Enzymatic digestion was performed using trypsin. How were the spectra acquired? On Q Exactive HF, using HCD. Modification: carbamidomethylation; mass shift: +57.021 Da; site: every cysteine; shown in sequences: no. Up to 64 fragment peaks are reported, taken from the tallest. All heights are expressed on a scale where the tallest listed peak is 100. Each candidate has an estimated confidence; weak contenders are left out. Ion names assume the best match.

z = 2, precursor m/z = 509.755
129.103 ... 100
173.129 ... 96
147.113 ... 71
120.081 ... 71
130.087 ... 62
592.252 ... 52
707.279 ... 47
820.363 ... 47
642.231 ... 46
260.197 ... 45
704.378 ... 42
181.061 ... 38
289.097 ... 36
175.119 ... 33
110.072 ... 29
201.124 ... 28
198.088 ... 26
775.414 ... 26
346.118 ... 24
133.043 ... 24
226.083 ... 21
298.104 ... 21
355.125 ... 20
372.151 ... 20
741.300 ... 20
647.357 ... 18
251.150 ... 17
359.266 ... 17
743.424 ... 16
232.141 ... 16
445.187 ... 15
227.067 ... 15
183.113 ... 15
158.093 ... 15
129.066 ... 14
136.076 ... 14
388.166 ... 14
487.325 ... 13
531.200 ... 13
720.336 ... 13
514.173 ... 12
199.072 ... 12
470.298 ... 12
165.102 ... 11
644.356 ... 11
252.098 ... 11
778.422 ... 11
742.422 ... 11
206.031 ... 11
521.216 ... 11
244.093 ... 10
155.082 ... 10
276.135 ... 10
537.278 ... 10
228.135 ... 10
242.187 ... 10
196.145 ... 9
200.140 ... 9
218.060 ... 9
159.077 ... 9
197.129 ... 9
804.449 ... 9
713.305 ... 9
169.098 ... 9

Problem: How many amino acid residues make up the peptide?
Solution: Residue count: 9.

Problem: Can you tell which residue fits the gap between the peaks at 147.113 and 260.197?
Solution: Gap of 113.084 observed, consistent with residue mass 113.084 for leucine or isoleucine (L/I).

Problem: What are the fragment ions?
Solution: y1-H2O (129.10) | y1 (147.11) | y1-NH3 (130.09) | b6-H2O (642.23) | y2 (260.20) | y6 (704.38) | internal AGC (289.10) | y7 (775.41) | internal GCQ (346.12) | Imm-C(cam) (133.04) | b2-H2O (226.08) | b3-NH3 (298.10) | b4-NH3 (355.13) | b4 (372.15) | b7-H2O (741.30) | y5 (647.36) | y3 (359.27) | internal GCQV (445.19) | b2-NH3 (227.07) | internal CQV (388.17) | y4 (487.33) | b5-H2O (514.17) | y4-NH3 (470.30) | b2 (244.09) | y2-H2O (242.19)

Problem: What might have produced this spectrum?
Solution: QDAGCQVLK
Match probability: 99%
Could also be: none close

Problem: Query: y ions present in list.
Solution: y1, y2, y3, y4, y5, y6 and y7.

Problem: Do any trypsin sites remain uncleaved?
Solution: It has none.

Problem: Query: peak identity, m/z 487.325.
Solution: It is y4 at m/z 487.325: the last 4 residues (QVLK), charge 1+.